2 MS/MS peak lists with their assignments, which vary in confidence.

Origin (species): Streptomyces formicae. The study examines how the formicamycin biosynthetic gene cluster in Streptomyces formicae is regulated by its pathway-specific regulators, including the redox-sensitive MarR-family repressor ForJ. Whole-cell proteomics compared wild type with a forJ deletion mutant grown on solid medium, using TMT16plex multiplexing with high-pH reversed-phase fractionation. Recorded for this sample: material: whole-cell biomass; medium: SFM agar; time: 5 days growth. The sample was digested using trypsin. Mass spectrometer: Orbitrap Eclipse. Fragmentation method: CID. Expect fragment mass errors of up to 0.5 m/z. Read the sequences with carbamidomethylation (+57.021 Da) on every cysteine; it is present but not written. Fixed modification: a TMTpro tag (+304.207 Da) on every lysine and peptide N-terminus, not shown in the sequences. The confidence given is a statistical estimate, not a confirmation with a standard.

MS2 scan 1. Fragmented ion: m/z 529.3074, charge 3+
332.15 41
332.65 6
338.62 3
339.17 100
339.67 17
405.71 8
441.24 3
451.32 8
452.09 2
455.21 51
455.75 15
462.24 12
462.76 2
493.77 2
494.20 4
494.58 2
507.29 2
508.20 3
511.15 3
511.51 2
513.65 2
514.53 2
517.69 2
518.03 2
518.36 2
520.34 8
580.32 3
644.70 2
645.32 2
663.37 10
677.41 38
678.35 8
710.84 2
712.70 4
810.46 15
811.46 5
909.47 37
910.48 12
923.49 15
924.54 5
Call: DVSFGVPEK
Assignment confidence: 0.70
Close rivals: DVSGFVPEK (confidence 0.25)
Fragment ions (first sequence):
y3++	339.17
b6++	455.21
y3	677.41
b6	909.47
b5	810.46
b6 isotope	910.48
b5++	405.71
y3 isotope	678.35
y1	451.32
b5 isotope	811.46
y2	580.32

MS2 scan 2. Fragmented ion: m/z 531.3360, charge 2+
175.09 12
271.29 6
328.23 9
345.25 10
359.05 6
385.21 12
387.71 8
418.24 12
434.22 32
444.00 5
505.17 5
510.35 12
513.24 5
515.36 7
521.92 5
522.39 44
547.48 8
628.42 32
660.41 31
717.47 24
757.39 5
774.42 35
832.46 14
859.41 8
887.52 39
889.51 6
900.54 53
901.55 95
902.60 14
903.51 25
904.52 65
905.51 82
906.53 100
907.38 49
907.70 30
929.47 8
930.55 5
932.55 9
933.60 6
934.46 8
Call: EILGGLR
Assignment confidence: 0.75
Close rivals: ELIGGLR (confidence 0.25)
Fragment ions (first sequence):
precursor-H2O++	522.39
b6	887.52
b5	774.42
y6	628.42
b1	434.22
b3	660.41
b4	717.47
y1	175.09
y4-NH3	385.21
y3	345.25
y3-NH3	328.23
b2	547.48
y5	515.36
y2-NH3	271.29
b5-NH3	757.39